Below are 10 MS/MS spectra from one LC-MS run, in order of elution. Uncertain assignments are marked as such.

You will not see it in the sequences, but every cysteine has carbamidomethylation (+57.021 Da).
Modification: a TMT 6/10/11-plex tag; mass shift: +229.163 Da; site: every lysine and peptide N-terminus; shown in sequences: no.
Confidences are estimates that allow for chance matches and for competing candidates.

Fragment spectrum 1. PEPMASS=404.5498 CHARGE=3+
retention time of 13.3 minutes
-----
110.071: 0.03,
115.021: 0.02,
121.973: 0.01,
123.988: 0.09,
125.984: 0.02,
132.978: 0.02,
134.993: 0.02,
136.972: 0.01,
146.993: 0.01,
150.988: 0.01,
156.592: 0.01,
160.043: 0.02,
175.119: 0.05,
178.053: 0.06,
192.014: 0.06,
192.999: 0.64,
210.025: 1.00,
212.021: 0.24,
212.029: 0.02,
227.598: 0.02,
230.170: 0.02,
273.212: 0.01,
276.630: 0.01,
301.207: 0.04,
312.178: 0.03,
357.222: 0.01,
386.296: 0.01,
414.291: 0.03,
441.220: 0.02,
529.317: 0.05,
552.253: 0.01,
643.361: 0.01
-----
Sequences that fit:
1) AIDNQEHR	good
Calculated monoisotopic mass: 1210.6257 Da
Explained intensity: 13%
Cleavages seen: 7 of 7
Marked peaks: 110.071: imm. H; 156.592: y_2++; 175.119: y_1; 230.170: intact tag; 273.212: a_1; 276.630: y_4-NH3++; 301.207: b_1; 312.178: y_2; 386.296: a_2; 414.291: b_2; 441.220: y_3; 529.317: b_3; 552.253: y_4-NH3; 643.361: b_4

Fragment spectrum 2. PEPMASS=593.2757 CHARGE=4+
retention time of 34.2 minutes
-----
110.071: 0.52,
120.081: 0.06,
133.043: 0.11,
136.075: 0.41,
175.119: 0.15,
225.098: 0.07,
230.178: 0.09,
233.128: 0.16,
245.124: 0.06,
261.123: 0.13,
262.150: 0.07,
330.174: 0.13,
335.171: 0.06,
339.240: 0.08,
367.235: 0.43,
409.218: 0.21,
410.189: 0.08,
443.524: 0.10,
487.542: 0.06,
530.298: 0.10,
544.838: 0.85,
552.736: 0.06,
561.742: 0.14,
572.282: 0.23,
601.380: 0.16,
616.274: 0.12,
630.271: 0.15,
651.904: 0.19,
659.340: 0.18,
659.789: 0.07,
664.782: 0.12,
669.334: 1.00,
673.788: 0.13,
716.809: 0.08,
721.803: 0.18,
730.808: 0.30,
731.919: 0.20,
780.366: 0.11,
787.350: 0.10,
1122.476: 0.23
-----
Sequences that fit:
1) HYECSTDHSNLQPYFSR	firm
Calculated monoisotopic mass: 2369.0698 Da
Explained intensity: 76%
Cleavages seen: 14 of 16
Marked peaks: 110.071: imm. H; 120.081: imm. F; 133.043: imm. C(cam); 136.075: imm. Y; 175.119: y_1; 225.098: int(HS); 233.128: int(PY-CO); 245.124: y_2-NH3; 261.123: int(PY); 262.150: y_2; 330.174: b_3++; 335.171: y_5++; 339.240: a_1; 367.235: b_1; 409.218: y_3; 410.189: b_4++; 487.542: b_10+++; 530.298: b_2; 552.736: b_7-H2O++; 561.742: b_7++; 572.282: y_4; 630.271: b_8++; 659.340: b_3; 664.782: b_9-H2O++; 669.334: y_5; 673.788: b_9++; 721.803: b_10-H2O++; 730.808: b_10++; 780.366: y_6-NH3; 787.350: b_11++; 1122.476: b_7

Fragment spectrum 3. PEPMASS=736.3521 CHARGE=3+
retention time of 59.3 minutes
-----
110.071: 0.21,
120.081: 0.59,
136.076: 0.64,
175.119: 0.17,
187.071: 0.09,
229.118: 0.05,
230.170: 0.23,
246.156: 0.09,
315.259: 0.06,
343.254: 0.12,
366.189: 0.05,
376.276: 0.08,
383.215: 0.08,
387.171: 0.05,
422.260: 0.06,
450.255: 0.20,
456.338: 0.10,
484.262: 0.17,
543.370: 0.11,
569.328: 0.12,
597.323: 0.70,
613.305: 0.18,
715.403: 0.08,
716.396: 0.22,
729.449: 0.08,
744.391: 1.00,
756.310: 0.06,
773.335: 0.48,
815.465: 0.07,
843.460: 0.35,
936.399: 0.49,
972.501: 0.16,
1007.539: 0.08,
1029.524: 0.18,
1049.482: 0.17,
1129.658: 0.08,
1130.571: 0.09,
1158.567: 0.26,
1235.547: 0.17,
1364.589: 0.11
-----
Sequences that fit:
1) GYFFVEGELYCETHAR	firm
Calculated monoisotopic mass: 2206.0356 Da
Explained intensity: 91%
Cleavages seen: 14 of 15
Marked peaks: 110.071: imm. H; 120.081: imm. F; 136.076: imm. Y; 175.119: y_1; 187.071: int(EG); 229.118: int(VE); 230.170: intact tag; 246.156: y_2; 366.189: y_3-NH3; 383.215: y_3; 387.171: y_6++; 422.260: a_2; 450.255: b_2; 484.262: y_4; 569.328: a_3; 597.323: b_3; 613.305: y_5; 716.396: a_4; 744.391: b_4; 756.310: y_6-NH3; 773.335: y_6; 815.465: a_5; 843.460: b_5; 936.399: y_7; 972.501: b_6; 1029.524: b_7; 1049.482: y_8; 1130.571: a_8; 1158.567: b_8; 1235.547: y_10; 1364.589: y_11

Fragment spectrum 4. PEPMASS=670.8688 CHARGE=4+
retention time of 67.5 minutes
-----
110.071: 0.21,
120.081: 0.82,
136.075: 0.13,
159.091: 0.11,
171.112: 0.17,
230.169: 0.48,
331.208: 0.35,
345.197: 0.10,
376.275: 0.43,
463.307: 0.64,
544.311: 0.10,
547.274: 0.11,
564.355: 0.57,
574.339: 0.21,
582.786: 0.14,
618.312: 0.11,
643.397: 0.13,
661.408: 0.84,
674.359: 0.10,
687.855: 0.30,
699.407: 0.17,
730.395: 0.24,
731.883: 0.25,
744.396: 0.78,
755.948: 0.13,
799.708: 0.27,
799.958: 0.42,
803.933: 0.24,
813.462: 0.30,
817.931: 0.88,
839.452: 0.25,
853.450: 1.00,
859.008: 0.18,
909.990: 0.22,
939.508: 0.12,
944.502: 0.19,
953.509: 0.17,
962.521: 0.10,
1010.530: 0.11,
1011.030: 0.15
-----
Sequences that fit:
1) DMAAFNERPIIFALSNPTSK	firm
Calculated monoisotopic mass: 2679.4460 Da
Explained intensity: 70%
Cleavages seen: 14 of 19
Marked peaks: 120.081: imm. F; 230.169: intact tag; 331.208: y_4++; 345.197: b_1; 376.275: y_1; 463.307: y_2; 547.274: b_3; 564.355: y_3; 582.786: b_8++; 618.312: b_4; 643.397: y_4-H2O; 661.408: y_4; 687.855: b_10++; 744.396: b_11++; 817.931: b_12++; 853.450: b_13++; 909.990: b_14++; 944.502: b_15-H2O++; 953.509: b_15++; 1010.530: b_16++; 1011.030: b_16++ iso1

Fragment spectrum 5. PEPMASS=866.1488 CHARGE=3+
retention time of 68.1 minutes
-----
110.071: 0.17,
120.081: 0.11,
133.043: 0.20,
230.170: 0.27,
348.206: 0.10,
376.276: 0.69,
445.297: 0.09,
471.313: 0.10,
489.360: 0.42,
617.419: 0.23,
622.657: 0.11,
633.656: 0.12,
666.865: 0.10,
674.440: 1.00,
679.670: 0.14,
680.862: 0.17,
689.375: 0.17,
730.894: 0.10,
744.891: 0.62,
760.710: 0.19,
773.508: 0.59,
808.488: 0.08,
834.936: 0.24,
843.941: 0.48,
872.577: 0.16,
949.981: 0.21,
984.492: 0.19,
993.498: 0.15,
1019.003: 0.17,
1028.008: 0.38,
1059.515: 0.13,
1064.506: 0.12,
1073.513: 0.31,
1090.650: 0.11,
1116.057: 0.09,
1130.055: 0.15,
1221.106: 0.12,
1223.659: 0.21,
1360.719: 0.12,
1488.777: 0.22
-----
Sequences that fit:
1) LEKSIDDLEDELYAQK	tentative
Marked peaks: 230.170: intact tag; 376.276: y_1
Looks chimeric with: IQHSITAQDHQPTPDSCIISMVVGQLK/4 at m/z 866.21, with 471.313: b_2; 489.360: y_2; 617.419: y_3; 674.440: y_4; 773.508: y_5; 808.488: b_5; 872.577: y_6; 1090.650: y_8; 1223.659: b_9; 1360.719: b_10; 1488.777: b_11

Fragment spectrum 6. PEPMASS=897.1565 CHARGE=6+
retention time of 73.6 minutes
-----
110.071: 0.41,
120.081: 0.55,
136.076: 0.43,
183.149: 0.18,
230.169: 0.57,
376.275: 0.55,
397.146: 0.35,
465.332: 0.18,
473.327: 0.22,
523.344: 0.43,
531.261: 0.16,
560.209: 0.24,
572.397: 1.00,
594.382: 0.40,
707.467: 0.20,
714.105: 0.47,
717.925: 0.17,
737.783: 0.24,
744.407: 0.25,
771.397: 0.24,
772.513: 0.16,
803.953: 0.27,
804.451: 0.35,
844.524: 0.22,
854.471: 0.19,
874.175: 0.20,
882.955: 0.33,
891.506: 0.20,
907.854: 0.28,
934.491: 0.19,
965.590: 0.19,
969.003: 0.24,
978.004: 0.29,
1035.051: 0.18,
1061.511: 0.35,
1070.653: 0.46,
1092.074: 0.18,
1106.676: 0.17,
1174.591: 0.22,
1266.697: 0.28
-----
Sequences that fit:
1) MFILDKVEGDTCSLNEFSITGSTYAPIGEVQKDDKPVK	good
Calculated monoisotopic mass: 5376.8851 Da
Explained intensity: 52%
Cleavages seen: 11 of 37
Marked peaks: 120.081: imm. F; 136.076: imm. Y; 230.169: intact tag; 376.275: y_1; 465.332: y_4++; 572.397: y_3; 714.105: y_13+++; 717.925: b_8++; 737.783: y_14+++; 803.953: b_10++; 804.451: b_10++ iso1; 854.471: b_11++; 934.491: b_12++; 965.590: y_11++; 969.003: b_13-H2O++; 978.004: b_13++; 1070.653: y_13++

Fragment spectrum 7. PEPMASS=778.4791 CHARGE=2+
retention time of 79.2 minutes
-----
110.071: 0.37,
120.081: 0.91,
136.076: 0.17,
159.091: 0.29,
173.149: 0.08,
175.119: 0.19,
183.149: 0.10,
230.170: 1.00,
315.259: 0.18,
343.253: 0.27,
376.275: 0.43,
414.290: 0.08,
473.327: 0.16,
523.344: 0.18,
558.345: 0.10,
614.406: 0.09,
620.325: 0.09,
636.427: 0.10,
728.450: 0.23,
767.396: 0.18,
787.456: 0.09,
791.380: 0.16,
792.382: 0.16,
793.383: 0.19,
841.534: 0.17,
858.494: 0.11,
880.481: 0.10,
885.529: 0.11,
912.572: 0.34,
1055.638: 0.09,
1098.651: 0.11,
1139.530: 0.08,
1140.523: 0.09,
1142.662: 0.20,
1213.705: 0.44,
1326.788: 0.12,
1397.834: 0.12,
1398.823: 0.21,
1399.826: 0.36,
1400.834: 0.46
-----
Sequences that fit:
1) IASGLGLAWIIGR	firm
Calculated monoisotopic mass: 1554.9449 Da
Explained intensity: 45%
Cleavages seen: 10 of 12
Marked peaks: 159.091: imm. W; 175.119: y_1; 230.170: intact tag; 315.259: a_1; 343.253: b_1; 414.290: b_2; 473.327: a_3; 558.345: b_4; 728.450: b_6; 841.534: b_7; 885.529: y_8; 912.572: b_8; 1055.638: y_10; 1098.651: b_9; 1142.662: y_11; 1213.705: y_12

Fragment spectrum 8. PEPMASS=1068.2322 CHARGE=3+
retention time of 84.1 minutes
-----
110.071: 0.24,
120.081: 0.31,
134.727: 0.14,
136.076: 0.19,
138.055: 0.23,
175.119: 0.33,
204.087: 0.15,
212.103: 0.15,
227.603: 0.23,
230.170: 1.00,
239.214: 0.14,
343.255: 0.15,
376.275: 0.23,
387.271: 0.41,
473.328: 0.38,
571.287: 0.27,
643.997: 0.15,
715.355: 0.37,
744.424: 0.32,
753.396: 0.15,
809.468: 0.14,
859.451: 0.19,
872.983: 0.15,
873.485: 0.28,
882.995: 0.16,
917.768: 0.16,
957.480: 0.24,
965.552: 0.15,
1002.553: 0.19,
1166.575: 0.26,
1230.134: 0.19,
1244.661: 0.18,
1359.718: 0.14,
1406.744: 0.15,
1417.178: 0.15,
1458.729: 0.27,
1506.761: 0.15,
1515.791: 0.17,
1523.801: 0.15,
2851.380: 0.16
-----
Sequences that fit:
1) QQNDELTTLADEAQSLKDEIDVLR	good
Calculated monoisotopic mass: 3201.6771 Da
Explained intensity: 43%
Cleavages seen: 7 of 23
Marked peaks: 175.119: y_1; 230.170: intact tag; 387.271: y_3; 715.355: b_4; 744.424: y_6; 859.451: y_7; 872.983: y_13++; 873.485: y_13++ iso1; 957.480: b_6; 1230.134: b_18++; 1244.661: y_20++; 1458.729: b_11

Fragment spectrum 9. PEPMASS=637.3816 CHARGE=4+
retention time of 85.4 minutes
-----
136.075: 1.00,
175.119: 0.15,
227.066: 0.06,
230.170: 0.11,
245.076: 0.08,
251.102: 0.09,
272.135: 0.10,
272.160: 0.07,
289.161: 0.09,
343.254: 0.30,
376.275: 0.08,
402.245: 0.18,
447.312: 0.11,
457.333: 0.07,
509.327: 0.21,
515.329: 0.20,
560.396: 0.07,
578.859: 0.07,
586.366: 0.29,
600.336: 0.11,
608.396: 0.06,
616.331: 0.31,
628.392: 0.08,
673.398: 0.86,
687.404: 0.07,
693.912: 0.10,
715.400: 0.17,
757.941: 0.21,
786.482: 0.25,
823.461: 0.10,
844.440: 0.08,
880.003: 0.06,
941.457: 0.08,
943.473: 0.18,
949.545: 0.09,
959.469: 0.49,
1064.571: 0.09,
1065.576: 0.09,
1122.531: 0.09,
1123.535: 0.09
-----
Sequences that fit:
1) NLVNKEVMQMLVELAK	good
Calculated monoisotopic mass: 2545.4944 Da
Explained intensity: 14%
Cleavages seen: 9 of 15
Marked peaks: 230.170: intact tag; 376.275: y_1; 447.312: y_2; 560.396: y_3; 578.859: b_6++; 628.392: b_7++; 693.912: b_8++; 757.941: b_9++; 823.461: b_10++; 880.003: b_11++

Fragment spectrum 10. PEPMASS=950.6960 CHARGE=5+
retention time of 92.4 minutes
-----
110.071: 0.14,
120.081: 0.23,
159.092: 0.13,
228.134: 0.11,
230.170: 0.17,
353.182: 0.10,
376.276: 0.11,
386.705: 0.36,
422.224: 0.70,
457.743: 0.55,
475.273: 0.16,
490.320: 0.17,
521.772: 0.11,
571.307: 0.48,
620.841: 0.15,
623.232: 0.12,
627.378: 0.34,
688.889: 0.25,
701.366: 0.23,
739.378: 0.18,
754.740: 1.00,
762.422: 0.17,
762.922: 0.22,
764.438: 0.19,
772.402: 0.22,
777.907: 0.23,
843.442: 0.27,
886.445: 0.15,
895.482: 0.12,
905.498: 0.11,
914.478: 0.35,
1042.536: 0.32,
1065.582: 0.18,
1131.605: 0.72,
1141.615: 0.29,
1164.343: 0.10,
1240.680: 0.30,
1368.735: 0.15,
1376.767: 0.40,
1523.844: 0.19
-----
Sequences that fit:
1) GSTPEAAAQVVQWVSFADSDIVPPASTWVFPTLGIMHHNK	good
Calculated monoisotopic mass: 4748.4467 Da
Explained intensity: 69%
Cleavages seen: 18 of 39
Marked peaks: 110.071: imm. H; 120.081: imm. F; 159.092: imm. W; 228.134: int(QV); 230.170: intact tag; 353.182: int(PPAS); 376.276: y_1; 475.273: b_3; 490.320: y_2; 627.378: y_3; 688.889: y_10++; 701.366: b_5; 754.740: y_18+++; 762.422: y_11++; 762.922: y_11++ iso1; 764.438: y_4; 772.402: b_6; 843.442: b_7; 895.482: y_5; 914.478: b_8; 1042.536: b_9; 1065.582: y_7; 1131.605: y_18++; 1141.615: b_10; 1240.680: b_11; 1368.735: b_12; 1376.767: y_10; 1523.844: y_11

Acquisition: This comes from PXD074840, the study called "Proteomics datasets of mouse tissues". Organism: Mus musculus. The sample: strain: C57BL/6N; sex: male and female mixed in TMT set. Digest: trypsin. Instrument used: Orbitrap Exploris 240. Fragmentation used: HCD.